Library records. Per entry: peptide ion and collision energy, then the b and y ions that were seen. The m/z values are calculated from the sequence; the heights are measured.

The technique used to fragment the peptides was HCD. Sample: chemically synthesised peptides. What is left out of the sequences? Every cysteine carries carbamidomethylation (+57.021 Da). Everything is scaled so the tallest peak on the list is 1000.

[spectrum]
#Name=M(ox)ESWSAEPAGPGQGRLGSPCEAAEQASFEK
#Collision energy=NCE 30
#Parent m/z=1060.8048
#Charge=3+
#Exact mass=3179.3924
[147.113] 86 (y1)
[276.155] 83 (y2)
[277.085] 859 (b2)
[364.117] 673 (b3)
[423.224] 137 (y3)
[510.256] 292 (y4)
[550.197] 94 (b4)
[581.293] 226 (y5)
[637.229] 88 (b5)
[683.801] 67 (y12^2)
[708.266] 126 (b6)
[837.308] 186 (b7)
[909.431] 158 (y8)
[918.931] 152 (y17^2)
[980.468] 131 (y9)
[1005.398] 58 (b9)
[1059.997] 170 (y20^2)
[1088.508] 222 (y21^2)
[1109.511] 99 (y10)
[1124.027] 68 (y22^2)
[1172.553] 1000 (y23^2)
[1237.074] 180 (y24^2)
[1272.593] 136 (y25^2)
[1316.109] 241 (y26^2)
[1366.594] 155 (y12)

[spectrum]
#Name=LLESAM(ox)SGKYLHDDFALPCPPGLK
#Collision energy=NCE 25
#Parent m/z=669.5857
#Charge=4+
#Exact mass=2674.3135
[147.113] 43 (y1)
[227.175] 231 (b2)
[256.166] 42 (y5^2)
[317.218] 15 (y3)
[356.218] 47 (b3)
[384.707] 1000 (y7^2)
[414.271] 26 (y4)
[441.249] 72 (y8^2)
[511.324] 429 (y5)
[575.271] 22 (b15^3)
[598.950] 42 (b16^3)
[643.329] 32 (y17^3)
[671.354] 97 (y6)
[768.407] 897 (y7)
[774.042] 60 (y21^3)
[788.869] 44 (b14^2)
[817.056] 340 (y22^3)
[854.750] 84 (y23^3)
[862.403] 122 (b15^2)
[881.491] 55 (y8)
[897.922] 748 (b16^2)
[952.528] 33 (y9)
[954.464] 334 (b17^2)

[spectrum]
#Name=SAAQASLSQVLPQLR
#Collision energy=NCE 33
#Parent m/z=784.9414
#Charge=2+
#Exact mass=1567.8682
[159.076] 122 (b2)
[175.119] 222 (y1)
[230.114] 226 (b3)
[288.203] 88 (y2)
[358.172] 138 (b4)
[429.209] 71 (b5)
[513.314] 1000 (y4)
[516.241] 78 (b6)
[626.398] 373 (y5)
[725.467] 211 (y6)
[940.557] 550 (y8)
[1053.641] 260 (y9)
[1140.674] 473 (y10)
[1211.711] 283 (y11)

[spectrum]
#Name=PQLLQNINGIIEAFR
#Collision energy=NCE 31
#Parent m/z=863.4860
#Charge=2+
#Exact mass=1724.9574
[175.119] 140 (y1)
[226.119] 1000 (b2)
[322.187] 66 (y2)
[339.203] 836 (b3)
[393.224] 146 (y3)
[452.287] 201 (b4)
[522.267] 108 (y4)
[580.345] 88 (b5)
[635.351] 134 (y5)
[694.388] 79 (b6)
[805.457] 164 (y7)
[807.472] 64 (b7)
[919.500] 499 (y8)
[1032.584] 265 (y9)
[1146.627] 449 (y10)
[1274.685] 465 (y11)
[1387.769] 413 (y12)
[1500.853] 246 (y13)
[1628.912] 52 (y14)

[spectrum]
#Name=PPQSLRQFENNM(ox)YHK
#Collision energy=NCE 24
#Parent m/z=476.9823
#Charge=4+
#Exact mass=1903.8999
[147.113] 82 (y1)
[195.113] 16 (b2)
[284.172] 32 (y2)
[297.639] 34 (y4^2)
[323.171] 10 (b3)
[340.198] 31 (b6^2)
[354.660] 58 (y5^2)
[404.227] 51 (b7^2)
[410.203] 14 (b4)
[411.682] 48 (y6^2)
[447.235] 110 (y3)
[499.242] 11 (y11^3)
[542.283] 198 (b9^2)
[570.939] 68 (y13^3)
[586.939] 116 (b14^3)
[594.270] 47 (y4)
[599.304] 240 (b10^2)
[603.290] 1000 (y14^3)
[613.767] 13 (y9^2)
[656.326] 168 (b11^2)
[708.313] 20 (y5)
[729.843] 31 (b12^2)
[748.359] 13 (y11^2)
[791.875] 72 (y12^2)
[811.375] 19 (b13^2)
[822.356] 17 (y6)
[855.904] 35 (y13^2)

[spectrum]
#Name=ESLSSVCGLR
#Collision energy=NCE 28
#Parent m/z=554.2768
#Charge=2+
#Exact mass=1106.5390
[175.119] 105 (y1)
[217.082] 177 (b2)
[288.203] 27 (y2)
[302.665] 33 (y5^2)
[330.166] 49 (b3)
[345.224] 245 (y3)
[346.181] 24 (y6^2)
[389.697] 89 (y7^2)
[417.198] 33 (b4)
[446.239] 93 (y8^2)
[489.755] 13 (y9^2)
[504.230] 5 (b5)
[505.255] 721 (y4)
[603.298] 5 (b6)
[604.324] 423 (y5)
[691.356] 746 (y6)
[778.388] 1000 (y7)
[891.472] 200 (y8)
[978.504] 31 (y9)

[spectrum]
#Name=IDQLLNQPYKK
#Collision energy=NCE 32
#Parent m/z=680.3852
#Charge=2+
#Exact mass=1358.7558
[147.113] 340 (y1)
[229.118] 255 (b2)
[275.208] 208 (y2)
[357.177] 1000 (b3)
[389.216] 303 (y6^2)
[470.261] 261 (b4)
[535.324] 677 (y4)
[566.330] 157 (y9^2)
[623.843] 365 (y10^2)
[777.425] 604 (y6)
[890.509] 757 (y7)
[1003.594] 491 (y8)
[1131.652] 148 (y9)
[1246.679] 154 (y10)

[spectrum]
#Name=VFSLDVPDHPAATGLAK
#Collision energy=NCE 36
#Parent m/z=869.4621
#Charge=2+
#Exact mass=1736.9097
[147.113] 243 (y1)
[218.150] 187 (y2)
[247.144] 731 (b2)
[334.176] 389 (b3)
[388.255] 117 (y4)
[433.248] 74 (y9^2)
[489.303] 154 (y5)
[539.288] 125 (y11^2)
[560.340] 163 (y6)
[562.287] 173 (b5)
[588.822] 66 (y12^2)
[631.377] 123 (y7)
[661.356] 47 (b6)
[728.430] 1000 (y8)
[865.489] 310 (y9)
[980.516] 98 (y10)
[1077.569] 694 (y11)
[1176.637] 49 (y12)
[1291.664] 132 (y13)
[1404.748] 60 (y14)